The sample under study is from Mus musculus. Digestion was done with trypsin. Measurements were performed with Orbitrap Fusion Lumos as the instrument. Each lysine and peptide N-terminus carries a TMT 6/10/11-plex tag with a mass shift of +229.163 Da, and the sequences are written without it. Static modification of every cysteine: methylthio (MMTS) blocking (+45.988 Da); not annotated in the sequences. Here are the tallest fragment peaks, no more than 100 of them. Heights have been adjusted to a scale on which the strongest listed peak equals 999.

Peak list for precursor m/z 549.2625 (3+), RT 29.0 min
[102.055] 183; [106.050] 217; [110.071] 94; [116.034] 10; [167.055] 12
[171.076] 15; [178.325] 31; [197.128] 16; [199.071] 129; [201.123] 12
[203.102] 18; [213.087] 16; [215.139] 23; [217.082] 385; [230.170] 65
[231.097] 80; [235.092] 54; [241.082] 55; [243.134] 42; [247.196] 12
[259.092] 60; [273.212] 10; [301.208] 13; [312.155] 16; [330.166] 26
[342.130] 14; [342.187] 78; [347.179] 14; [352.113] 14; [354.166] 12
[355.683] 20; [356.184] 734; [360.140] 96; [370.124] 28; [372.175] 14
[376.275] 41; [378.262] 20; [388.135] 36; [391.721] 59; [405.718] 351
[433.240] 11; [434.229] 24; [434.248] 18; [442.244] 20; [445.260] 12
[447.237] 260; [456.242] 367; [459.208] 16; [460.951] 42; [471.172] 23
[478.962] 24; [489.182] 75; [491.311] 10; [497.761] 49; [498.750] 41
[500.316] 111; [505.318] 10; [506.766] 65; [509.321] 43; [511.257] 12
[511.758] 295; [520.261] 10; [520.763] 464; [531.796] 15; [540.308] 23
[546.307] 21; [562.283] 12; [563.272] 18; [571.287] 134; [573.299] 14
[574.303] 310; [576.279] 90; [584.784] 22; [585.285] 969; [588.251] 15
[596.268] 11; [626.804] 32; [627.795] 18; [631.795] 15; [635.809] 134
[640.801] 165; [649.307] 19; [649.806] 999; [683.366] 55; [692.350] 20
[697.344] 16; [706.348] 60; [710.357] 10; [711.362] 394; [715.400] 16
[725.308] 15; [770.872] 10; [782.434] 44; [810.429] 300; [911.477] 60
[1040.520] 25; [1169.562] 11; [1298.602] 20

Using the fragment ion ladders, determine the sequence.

The precursor, m/z 549.2625 with charge state 3+, has neutral mass 1644.766 Da.

b series, read from the N-terminus, starting from a proton (1.007):
b1 301.208: +300.201 = A with the terminal +229.16
b3 445.260: +144.052 = a mass that would fit G + S
b4 574.303: +129.043 = E
b5 711.362: +137.059 = H
b6 810.429: +99.067 = V
b7 911.477: +101.048 = T
b8 1040.520: +129.043 = E
b9 1169.562: +129.042 = E
b10 1298.602: +129.040 = E
The last b ion falls 329.16 short of MH+ minus water, which corresponds to an open gap

Result: A(144.052 Da)EHVTEEE(329.16 Da), incomplete where a mass is shown.

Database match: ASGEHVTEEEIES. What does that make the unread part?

Gap 144.052 -> SG (144.053)
Gap 329.16 -> IES (329.159)
The peptide's calculated mass is 1644.768 Da.

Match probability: 99%
What each peak is:
ion	m/z
b10^2+	649.806
b9^2+	585.285
b5^2+	356.184
b8^2+	520.763
b5	711.362
y2-H2O	217.082
b7^2+	456.242
b6^2+	405.718
b4	574.303
b6	810.429
b8-H2O^2+	511.758
b7-H2O^2+	447.237
y1	106.050
E immonium	102.055
b10-H2O^2+	640.801
TEE internal	360.140
H immonium	110.071
b9-H2O^2+	576.279
TE internal	231.097
TEEE internal	489.182
intact tag	230.170
EE internal	259.092
b11^2+	706.348
b7	911.477
EE-H2O internal	241.082
a5	683.366
y2	235.092
a6	782.434
EI internal	243.134
EEE internal	388.135
EEE-H2O internal	370.124
y3-H2O	330.166
b8	1040.520
EI-CO internal	215.139
a4	546.307
b10	1298.602
TE-CO internal	203.102
y4-H2O	459.208
b11-H2O^2+	697.344
TE-H2O internal	213.087
y5-H2O	588.251
b5-H2O^2+	347.179
TEE-H2O internal	342.130
EEI internal	372.175
b1	301.208
b3	445.260
VT internal	201.123
EEI-H2O internal	354.166
b9	1169.562
a1	273.212
b12^2+	770.872